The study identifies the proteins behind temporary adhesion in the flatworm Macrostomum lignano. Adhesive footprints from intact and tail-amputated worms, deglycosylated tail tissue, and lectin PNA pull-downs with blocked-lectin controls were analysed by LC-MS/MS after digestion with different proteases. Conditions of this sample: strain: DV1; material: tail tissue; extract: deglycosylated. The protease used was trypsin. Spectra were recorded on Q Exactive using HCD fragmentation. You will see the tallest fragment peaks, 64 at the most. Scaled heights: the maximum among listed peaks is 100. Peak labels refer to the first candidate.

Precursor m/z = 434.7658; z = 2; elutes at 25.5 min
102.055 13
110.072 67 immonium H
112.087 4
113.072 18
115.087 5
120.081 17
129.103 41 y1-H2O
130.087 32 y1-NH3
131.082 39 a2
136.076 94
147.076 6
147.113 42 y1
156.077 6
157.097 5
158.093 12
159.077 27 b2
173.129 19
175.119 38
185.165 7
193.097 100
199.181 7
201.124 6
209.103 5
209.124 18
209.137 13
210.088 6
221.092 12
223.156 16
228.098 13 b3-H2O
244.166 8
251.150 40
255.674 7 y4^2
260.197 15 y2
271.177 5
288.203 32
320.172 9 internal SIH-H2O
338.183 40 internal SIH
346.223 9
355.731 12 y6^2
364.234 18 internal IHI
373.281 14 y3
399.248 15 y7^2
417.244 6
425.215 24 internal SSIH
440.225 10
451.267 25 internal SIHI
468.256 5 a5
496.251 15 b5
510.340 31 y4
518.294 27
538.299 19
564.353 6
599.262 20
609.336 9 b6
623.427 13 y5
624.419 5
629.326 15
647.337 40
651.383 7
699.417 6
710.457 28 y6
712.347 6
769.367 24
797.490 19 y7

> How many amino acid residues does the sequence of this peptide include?
8 residues.

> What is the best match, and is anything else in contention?
  ASSIHILK - confident

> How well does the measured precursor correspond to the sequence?
The m/z calculates to 434.7662, so the error is -0.9 ppm.

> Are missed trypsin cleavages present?
It has none.